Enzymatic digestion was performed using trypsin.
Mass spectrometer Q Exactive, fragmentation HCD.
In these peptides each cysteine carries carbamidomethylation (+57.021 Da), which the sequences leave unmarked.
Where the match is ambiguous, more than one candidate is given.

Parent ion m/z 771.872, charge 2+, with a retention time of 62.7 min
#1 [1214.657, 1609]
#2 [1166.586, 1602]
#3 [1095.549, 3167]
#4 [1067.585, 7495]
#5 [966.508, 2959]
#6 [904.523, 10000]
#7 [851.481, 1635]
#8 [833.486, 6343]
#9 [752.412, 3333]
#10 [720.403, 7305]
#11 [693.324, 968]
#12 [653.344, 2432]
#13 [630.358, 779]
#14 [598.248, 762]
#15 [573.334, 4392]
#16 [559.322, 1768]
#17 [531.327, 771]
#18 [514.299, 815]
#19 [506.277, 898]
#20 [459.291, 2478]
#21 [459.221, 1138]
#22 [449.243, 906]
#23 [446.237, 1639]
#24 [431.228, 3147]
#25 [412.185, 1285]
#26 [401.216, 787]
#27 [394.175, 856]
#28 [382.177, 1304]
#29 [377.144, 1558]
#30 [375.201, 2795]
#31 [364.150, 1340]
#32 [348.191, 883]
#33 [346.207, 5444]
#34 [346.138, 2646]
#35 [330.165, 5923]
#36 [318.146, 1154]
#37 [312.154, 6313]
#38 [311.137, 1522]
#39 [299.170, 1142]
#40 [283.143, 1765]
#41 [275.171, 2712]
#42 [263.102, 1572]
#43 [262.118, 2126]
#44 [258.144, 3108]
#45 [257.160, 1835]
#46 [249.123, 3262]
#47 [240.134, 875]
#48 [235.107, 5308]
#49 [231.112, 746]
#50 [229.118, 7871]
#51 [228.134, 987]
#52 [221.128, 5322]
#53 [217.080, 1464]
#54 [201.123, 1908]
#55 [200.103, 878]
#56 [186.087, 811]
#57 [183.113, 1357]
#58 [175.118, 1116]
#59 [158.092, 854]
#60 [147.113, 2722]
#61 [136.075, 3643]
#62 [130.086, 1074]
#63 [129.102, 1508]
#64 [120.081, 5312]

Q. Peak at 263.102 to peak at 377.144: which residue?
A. Gap of 114.042 observed, consistent with residue mass 114.043 for asparagine (N).

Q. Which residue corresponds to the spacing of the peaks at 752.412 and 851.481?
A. The separation is 99.069, consistent with valine (V) at residue mass 99.068.

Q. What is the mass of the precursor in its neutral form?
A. Result 1541.729 Da; calc: (m/z − 1.00728) × 2.

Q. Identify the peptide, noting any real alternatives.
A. DFNAEDVVFTVMR (highly likely)

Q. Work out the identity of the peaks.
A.
120.081,Imm-F
158.092,y1-NH3
175.118,y1
235.107,a2
263.102,b2
348.191,internal-VFT
377.144,b3
506.277,y4
653.344,y5
752.412,y6
851.481,y7
966.508,y8
1095.549,y9
1166.586,y10

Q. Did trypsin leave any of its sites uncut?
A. It has none.

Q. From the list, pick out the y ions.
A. y1, y4, y5, y6, y7, y8, y9 and y10.